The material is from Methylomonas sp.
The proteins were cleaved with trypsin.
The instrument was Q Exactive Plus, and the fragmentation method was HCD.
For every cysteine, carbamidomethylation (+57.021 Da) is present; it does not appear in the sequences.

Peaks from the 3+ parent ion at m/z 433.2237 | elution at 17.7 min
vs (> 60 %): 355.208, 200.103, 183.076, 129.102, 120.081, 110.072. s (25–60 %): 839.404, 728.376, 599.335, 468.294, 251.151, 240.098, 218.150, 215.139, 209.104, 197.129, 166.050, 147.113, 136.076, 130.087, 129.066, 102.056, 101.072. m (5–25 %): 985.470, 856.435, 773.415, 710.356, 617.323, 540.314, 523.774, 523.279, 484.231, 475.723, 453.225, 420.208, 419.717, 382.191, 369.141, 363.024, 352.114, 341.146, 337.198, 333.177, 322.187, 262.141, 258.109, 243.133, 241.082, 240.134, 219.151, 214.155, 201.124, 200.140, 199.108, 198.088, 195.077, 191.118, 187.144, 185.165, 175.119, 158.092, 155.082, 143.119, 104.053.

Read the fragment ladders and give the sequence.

The precursor m/z of 433.2237 at charge 3+ translates to a neutral mass of 1296.649 Da.

The y series goes from the C-terminus, and its starting value is water plus a proton (19.018):
y1 147.113: +128.095 = K
y2 218.150: +71.037 = A
y3 355.208: +137.058 = H
y4 468.294: +113.086 = L/I
y5 599.335: +131.041 = M
y6 728.376: +129.041 = E
y7 856.435: +128.059 = Q
y8 985.470: +129.035 = E
From the last y ion to the intact peptide (MH+): 312.19 = perhaps R + R

Result: [gap 312.19]EQEMLHAK, incomplete where a mass is shown. I and L are not distinguished.

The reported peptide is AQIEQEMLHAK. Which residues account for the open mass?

AQI weighs 312.180, for the gap of 312.19.
The whole peptide comes to 1296.650 Da, against 1296.649 measured.

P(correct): 99%
Peak identities: 129.102 y1-H2O+; 110.072 immonium H; 200.103 b2+; 355.208 y3+; 183.076 b2-NH3+; 147.113 y1+; 102.056 immonium E; 215.139 int. IE-CO; 218.150 y2+; 130.087 y1-NH3+; 468.294 y4+; 209.104 int. HA; 599.335 y5+; 101.072 immonium Q; 728.376 y6+; 240.098 int. EQ-H2O; 839.404 y7-NH3+; 251.151 int. LH; 104.053 immonium M; 243.133 int. IE; 258.109 int. EQ; 420.208 y7-NH3++; 382.191 int. MLH; 856.435 y7+; 985.470 y8+; 419.717 y7-H2O++; 453.225 int. MLHA; 322.187 int. LHA; 337.198 y3-H2O+; 200.140 y2-H2O+; 201.124 y2-NH3+